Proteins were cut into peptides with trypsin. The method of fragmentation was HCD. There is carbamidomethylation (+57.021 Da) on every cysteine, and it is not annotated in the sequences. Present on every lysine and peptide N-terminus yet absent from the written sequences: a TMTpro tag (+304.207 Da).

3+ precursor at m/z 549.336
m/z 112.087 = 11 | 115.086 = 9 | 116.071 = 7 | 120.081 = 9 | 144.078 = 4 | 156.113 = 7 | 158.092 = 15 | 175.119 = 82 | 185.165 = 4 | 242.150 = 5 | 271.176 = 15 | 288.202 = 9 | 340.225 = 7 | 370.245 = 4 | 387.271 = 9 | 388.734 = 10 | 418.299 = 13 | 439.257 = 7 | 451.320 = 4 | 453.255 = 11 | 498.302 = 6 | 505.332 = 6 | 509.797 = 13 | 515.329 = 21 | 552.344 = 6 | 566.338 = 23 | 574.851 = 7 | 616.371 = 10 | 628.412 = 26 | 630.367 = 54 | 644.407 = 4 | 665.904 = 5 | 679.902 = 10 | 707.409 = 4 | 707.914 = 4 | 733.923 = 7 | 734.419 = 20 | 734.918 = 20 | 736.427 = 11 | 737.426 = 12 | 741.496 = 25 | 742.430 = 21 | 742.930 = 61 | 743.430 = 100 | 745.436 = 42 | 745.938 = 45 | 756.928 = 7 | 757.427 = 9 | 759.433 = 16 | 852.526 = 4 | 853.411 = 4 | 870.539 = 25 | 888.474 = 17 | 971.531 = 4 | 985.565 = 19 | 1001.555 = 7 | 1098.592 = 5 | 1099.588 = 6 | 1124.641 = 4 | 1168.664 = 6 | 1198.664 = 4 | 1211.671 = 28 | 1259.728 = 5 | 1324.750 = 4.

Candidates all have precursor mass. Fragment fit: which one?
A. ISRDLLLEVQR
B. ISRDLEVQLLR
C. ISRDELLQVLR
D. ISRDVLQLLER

C fits best. Per candidate, the matched b and y ions number 6 for A, 10 for B, 17 for C and 6 for D.

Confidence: near certain, 99%
Labelled peaks:
R-NH3 immonium 112.087
y1-NH3 158.092
y1 175.119
int LQ 242.150
y2-NH3 271.176
y2 288.202
y3-NH3 370.245
y3 387.271
b4 2+ 388.734
b1 418.299
b5 2+ 453.255
y4-NH3 498.302
b2 505.332
b6 2+ 509.797
y4 515.329
b7 2+ 566.338
y5 628.412
b8 2+ 630.367
b3-NH3 644.407
b9 2+ 679.902
y6 741.496
b4-NH3 759.433
y7-H2O 852.526
y7 870.539
b5-NH3 888.474
y8 985.565
b6-NH3 1001.555
y9-NH3 1124.641
y10-NH3 1211.671
b8 1259.728